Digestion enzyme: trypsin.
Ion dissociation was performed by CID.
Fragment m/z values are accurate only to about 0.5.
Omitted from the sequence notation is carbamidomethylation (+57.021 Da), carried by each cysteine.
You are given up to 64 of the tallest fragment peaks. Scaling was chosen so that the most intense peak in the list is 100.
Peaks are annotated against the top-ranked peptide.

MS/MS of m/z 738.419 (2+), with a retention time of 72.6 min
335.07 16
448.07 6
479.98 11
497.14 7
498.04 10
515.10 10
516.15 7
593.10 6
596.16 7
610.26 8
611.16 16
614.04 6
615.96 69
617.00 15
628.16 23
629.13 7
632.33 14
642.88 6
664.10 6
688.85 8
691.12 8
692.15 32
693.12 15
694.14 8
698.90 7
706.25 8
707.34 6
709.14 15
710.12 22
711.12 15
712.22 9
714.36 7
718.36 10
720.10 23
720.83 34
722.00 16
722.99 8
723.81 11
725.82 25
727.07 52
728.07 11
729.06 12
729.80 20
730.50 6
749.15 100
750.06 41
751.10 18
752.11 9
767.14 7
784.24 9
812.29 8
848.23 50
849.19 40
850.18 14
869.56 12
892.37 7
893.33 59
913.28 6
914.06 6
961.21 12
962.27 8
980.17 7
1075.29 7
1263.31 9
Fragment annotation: y3 +GMK at 335.07 | y4 +L at 448.07 | y6 +PF at 692.15 | y7 +G at 749.15 | y8 +V at 848.23 | y9 +L at 961.21 | y10 +N at 1075.29 | y12^2 +ST at 632.33 | y13^2 +L at 688.85 | b5 at 515.10 | b6 +L at 628.16 | b8 +VG at 784.24 | b5-18 at 497.14 | b5-17 at 498.04 | b6-18 at 610.26 | b6-17 at 611.16 | b7-18 at 709.14 | b7-17 at 710.12 | b8-17 at 767.14 | prec-18^2 at 729.06 | b6+i at 629.13 | y6+i at 693.12 | y7+i at 750.06 | y9+i at 962.27
Top candidate: VLSTNLVGPFLGMK - very high, 99%
Theoretical neutral mass: 1474.8218 Da | Intensity explained: 43% | Bond coverage: 9 of 13 | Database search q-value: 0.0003